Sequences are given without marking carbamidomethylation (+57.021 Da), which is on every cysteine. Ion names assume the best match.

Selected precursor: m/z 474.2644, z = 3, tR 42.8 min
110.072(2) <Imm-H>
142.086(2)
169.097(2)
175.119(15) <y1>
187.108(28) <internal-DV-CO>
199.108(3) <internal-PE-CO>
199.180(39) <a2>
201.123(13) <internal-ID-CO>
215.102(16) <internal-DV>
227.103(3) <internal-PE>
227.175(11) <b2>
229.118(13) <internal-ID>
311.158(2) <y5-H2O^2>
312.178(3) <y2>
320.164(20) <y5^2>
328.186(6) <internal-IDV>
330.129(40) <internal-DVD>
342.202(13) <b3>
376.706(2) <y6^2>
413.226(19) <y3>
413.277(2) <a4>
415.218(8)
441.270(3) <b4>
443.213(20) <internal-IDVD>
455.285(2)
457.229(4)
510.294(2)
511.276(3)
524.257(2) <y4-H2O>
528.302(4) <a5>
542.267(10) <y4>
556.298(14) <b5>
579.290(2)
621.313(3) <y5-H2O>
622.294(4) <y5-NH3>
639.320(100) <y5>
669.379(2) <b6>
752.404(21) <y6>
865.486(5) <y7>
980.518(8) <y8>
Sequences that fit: {"IIDVDILPETHR": "99%"}
Calculated monoisotopic mass: 1419.7722 Da
Precursor error: -0.6 ppm
Source protein: Partitioning defective 6 homolog beta (PARD6B, Q9BYG5)
Protein's organism: Homo sapiens
Stretches of unproven order: none

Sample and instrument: Sample species: Homo sapiens. The method of fragmentation was HCD.